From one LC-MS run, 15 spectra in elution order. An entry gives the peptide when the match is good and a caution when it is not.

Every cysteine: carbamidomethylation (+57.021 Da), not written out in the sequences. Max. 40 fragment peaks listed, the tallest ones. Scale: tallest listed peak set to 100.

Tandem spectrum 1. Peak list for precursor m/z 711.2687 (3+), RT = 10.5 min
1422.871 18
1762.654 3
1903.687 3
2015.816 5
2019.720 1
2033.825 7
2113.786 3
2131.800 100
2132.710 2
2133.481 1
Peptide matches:
1. IDAS(ph)KNEEDEGHSNSS(ph)PR, probability 15%
2. IDASKNEEDEGHS(ph)NSS(ph)PR, probability 15%
3. IDASKNEEDEGHSNS(ph)S(ph)PR, probability 15%
Too few site-determining ions to place the modification firmly.
Peak identities, taking the likeliest candidate: 2131.800 prec, 1903.687 y16, 1762.654 b16-98

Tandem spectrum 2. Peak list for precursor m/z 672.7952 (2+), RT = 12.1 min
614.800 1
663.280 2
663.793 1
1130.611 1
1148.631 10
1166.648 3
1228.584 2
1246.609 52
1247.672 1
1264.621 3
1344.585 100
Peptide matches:
1. SRERS(ph)PS(ph)PLR, probability 30%
2. S(ph)RERSPS(ph)PLR, probability 15%
3. S(ph)RERS(ph)PSPLR, probability 10%
Too few site-determining ions to place the modification firmly.
Peak identities, taking the likeliest candidate: 1344.585 prec, 663.793 prec-18^2+

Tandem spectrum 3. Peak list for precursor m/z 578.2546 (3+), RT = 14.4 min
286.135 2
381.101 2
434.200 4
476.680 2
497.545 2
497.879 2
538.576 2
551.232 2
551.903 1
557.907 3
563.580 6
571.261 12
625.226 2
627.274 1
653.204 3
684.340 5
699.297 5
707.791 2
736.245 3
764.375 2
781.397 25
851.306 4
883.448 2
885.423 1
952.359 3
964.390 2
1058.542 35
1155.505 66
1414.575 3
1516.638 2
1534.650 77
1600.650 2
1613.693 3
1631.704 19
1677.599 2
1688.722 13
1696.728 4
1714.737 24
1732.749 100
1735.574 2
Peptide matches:
1. TPHY(ph)GSQTPLHDGSR, probability 98%
Peak identities: 1732.749 prec, 1534.650 y13, 781.397 y7, 1631.704 y14, 571.261 y5, 684.340 y6, 699.297 y12^2+, 851.306 b7, 434.200 y4, 1414.575 b12, 952.359 b8, 1613.693 y14-18, 1516.638 y13-18, 286.135 y5^2+, 476.680 b8^2+, 764.375 y7-17, 707.791 b12^2+

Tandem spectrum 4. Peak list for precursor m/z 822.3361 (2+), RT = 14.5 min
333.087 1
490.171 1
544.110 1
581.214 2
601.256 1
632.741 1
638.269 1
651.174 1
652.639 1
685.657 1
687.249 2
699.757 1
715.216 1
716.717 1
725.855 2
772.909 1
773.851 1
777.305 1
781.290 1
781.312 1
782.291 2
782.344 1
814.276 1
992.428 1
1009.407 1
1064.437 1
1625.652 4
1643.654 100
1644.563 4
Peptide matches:
1. TVY(ph)HAEEVQCDGR, probability 90%
Peak identities: 1643.654 prec, 581.214 b4, 490.171 y4-17, 1009.407 b8, 781.290 b6, 992.428 y8

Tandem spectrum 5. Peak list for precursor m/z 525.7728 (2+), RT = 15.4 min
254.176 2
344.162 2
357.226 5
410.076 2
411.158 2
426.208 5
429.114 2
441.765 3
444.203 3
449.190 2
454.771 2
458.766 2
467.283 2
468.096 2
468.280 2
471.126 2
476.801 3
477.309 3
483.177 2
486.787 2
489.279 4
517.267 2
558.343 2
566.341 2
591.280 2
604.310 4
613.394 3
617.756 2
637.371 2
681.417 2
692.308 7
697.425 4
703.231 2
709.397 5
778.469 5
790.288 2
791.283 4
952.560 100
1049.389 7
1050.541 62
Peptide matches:
1. TVRPSVS(ph)PK, probability 80%
2. TVRPS(ph)VSPK, probability 5%
Too few site-determining ions to place the modification firmly.
Peak identities, taking the likeliest candidate: 1050.541 prec, 357.226 b3, 709.397 b7-98, 444.203 b8-17^2+, 517.267 prec-17^2+, 411.158 y3

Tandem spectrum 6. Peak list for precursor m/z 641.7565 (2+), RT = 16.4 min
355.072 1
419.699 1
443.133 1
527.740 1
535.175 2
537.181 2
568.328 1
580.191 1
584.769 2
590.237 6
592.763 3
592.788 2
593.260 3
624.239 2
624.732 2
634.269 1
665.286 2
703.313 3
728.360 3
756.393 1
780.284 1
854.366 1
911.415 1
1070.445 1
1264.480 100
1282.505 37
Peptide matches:
1. QY(ph)AHIY(ph)ATR, probability 85%
Peak identities: 1282.505 prec, 590.237 y4, 593.260 prec-98^2+ isotope, 592.763 prec-98^2+, 703.313 y5, 580.191 b4, 911.415 y7, 443.133 b3, 355.072 b2-17

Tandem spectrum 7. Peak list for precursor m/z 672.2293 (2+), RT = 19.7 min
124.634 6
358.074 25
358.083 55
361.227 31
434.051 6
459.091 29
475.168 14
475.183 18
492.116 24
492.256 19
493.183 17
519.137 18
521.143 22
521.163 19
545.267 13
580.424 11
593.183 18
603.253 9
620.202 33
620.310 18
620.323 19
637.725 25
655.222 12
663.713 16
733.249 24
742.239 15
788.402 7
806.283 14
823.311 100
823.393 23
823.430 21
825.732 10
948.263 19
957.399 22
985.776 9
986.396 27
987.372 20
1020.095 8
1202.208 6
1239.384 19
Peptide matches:
1. NY(ph)YGYQGY(ph)R, probability 80%
2. NY(ph)YGY(ph)QGYR, probability 5%
Too few site-determining ions to place the modification firmly.
Peak identities, taking the likeliest candidate: 823.311 y6, 358.083 b2, 986.396 y7, 521.143 b3, 663.713 prec-17^2+, 475.168 y3, 806.283 y6-17

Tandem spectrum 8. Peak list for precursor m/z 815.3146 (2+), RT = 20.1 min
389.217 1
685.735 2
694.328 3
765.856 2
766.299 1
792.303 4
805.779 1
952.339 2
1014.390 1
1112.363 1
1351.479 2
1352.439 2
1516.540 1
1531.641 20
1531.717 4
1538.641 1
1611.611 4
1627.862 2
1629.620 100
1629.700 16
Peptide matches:
1. LFQECCPHS(ph)TDR, probability 55%
2. LFQECCPHST(ph)DR, probability 30%
Too few site-determining ions to place the modification firmly.
Peak identities, taking the likeliest candidate: 1629.620 prec, 792.303 y6, 694.328 y6-98, 952.339 y7, 1352.439 y10-17, 1516.540 y11, 1014.390 y8-98, 389.217 b3, 1112.363 y8

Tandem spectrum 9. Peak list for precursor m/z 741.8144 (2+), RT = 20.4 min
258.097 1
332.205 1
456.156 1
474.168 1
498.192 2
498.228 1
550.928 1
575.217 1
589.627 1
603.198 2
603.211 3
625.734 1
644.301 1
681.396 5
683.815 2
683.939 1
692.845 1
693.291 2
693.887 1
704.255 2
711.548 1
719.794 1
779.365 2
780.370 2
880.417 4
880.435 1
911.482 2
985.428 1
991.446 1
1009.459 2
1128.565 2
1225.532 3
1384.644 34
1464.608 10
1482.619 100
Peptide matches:
1. PCSEETPAIS(ph)PSK, probability 75%
2. PCSEETPAISPS(ph)K, probability 25%
Too few site-determining ions to place the modification firmly.
Peak identities, taking the likeliest candidate: 1482.619 prec, 681.396 y7-98, 880.417 y8, 1225.532 y11, 603.211 b5, 693.291 y12^2+, 704.255 b6, 779.365 y7, 911.482 y9-98, 498.192 y4, 1009.459 y9, 991.446 y9-18, 456.156 b4-18, 985.428 b9, 644.301 y12-98^2+, 575.217 a5, 474.168 b4

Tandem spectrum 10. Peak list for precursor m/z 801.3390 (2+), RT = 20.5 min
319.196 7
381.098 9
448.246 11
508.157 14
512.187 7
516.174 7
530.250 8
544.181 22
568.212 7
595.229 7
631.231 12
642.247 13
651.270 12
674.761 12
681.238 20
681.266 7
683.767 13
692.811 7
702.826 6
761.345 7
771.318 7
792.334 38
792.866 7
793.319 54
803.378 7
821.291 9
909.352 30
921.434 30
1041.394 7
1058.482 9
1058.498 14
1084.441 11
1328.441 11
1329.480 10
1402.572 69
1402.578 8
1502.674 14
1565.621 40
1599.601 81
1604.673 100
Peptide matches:
1. AQTY(ph)HLDMNETAK, probability 99%
Peak identities: 1402.572 y11, 792.334 prec-18^2+, 909.352 b7, 921.434 y8, 544.181 b4, 681.238 b5, 1058.498 y9, 642.247 b10^2+, 683.767 b11-18^2+, 651.270 y10^2+, 448.246 y4, 595.229 internal TY(ph)HL, 319.196 y3, 512.187 b8-17^2+

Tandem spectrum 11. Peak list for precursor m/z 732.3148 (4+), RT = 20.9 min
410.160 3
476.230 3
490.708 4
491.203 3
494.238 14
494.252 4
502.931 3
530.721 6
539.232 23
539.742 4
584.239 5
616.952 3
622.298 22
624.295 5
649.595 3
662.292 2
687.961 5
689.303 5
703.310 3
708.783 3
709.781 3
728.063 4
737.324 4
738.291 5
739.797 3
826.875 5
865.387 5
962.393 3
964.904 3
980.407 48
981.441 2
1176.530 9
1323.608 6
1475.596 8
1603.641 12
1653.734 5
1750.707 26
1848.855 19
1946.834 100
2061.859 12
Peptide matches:
1. HQEVQDQDPVFQGSDSSGYQS(ph)DHKK, probability 30%
2. HQEVQDQDPVFQGSDSSGY(ph)QSDHKK, probability 20%
3. HQEVQDQDPVFQGS(ph)DSSGYQSDHKK, probability 20%
4. HQEVQDQDPVFQGSDS(ph)SGYQSDHKK, probability 10%
Too few site-determining ions to place the modification firmly.
Peak identities, taking the likeliest candidate: 1946.834 y17, 980.407 b8, 1750.707 y15, 539.232 b9^2+, 622.298 b5, 1848.855 y17-98, 494.238 b4, 2061.859 y18, 1603.641 y14, 1176.530 b10, 1475.596 y13, 1323.608 b11, 530.721 b9-17^2+, 738.291 y13^2+, 865.387 b7, 689.303 y13-98^2+, 826.875 y15-98^2+, 584.239 y15^3+, 687.961 y18^3+, 737.324 b6, 728.063 prec-17^4+, 490.708 b8^2+, 962.393 b8-18, 964.904 y17-18^2+, 476.230 b4-18, 709.781 y12^2+, 662.292 b11^2+

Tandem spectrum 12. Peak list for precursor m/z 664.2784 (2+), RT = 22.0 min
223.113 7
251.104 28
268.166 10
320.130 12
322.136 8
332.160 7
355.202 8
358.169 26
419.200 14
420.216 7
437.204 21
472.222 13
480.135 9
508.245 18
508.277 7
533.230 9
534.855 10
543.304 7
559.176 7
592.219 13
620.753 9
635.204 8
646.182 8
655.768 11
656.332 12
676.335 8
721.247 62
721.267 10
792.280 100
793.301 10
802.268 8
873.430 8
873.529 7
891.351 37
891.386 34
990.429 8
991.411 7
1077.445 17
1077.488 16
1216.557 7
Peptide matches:
1. SYSVVASEY(ph)DK, probability 99%
Peak identities: 792.280 y6, 721.247 y5, 891.351 y7, 251.104 b2, 437.204 b4, 1077.445 y9, 419.200 b4-18, 320.130 b3-18, 655.768 prec-17^2+, 620.753 y10^2+, 990.429 y8, 676.335 b7-18

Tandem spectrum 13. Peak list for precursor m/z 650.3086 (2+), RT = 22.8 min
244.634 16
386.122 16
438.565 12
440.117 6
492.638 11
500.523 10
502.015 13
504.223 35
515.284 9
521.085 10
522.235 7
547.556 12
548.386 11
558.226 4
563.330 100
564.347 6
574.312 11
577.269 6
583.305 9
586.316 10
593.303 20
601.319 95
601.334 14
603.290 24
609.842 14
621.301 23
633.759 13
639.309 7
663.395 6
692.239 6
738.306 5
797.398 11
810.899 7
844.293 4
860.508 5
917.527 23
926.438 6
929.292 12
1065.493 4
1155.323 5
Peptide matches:
1. S(ph)SQGPTVPPPPR, probability 45%
2. SS(ph)QGPTVPPPPR, probability 40%
Too few site-determining ions to place the modification firmly.
Peak identities, taking the likeliest candidate: 563.330 y5, 601.319 prec-98^2+, 917.527 y9, 639.309 b7-98, 440.117 b4, 860.508 y8

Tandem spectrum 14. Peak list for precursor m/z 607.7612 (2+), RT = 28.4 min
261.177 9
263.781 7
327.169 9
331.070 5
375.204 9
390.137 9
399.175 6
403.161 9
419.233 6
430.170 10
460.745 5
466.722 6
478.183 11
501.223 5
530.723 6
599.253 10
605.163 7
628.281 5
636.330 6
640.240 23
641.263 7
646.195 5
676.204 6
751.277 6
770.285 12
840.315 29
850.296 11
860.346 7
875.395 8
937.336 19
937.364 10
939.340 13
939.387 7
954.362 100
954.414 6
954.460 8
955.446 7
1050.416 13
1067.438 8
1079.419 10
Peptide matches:
1. FLNAESYY(ph)K, probability 75%
2. FLNAESY(ph)YK, probability 25%
Too few site-determining ions to place the modification firmly.
Peak identities, taking the likeliest candidate: 954.362 y7, 840.315 y6, 640.240 y4, 937.336 y7-17, 1050.416 b8-18, 599.253 prec-17^2+, 375.204 b3, 390.137 y2, 1067.438 y8, 751.277 y5-18

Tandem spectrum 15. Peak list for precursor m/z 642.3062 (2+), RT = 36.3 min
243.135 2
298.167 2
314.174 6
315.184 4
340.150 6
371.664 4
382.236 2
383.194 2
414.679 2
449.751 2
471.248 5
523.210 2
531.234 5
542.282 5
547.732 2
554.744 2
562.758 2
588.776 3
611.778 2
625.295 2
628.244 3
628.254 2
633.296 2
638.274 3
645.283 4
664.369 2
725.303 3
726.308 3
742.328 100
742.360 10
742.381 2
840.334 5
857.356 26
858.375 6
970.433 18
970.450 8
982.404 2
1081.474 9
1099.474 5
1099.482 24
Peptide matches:
1. ALELDPNLY(ph)R, probability 99%
Peak identities: 742.328 y5, 857.356 y6, 1099.482 y8, 970.433 y7, 1081.474 y8-18, 314.174 b3, 471.248 internal LELD, 531.234 y3, 542.282 b5, 840.334 y6-17, 645.283 y4, 371.664 y5^2+, 725.303 y5-17, 633.296 prec-18^2+, 628.254 y4-17, 243.135 internal LE

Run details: The sample originates from Homo sapiens. Sample details: strain: HEK293T; material: cell lysate; extract: TiO2 phosphopeptide enrichment. The sample was digested using trypsin.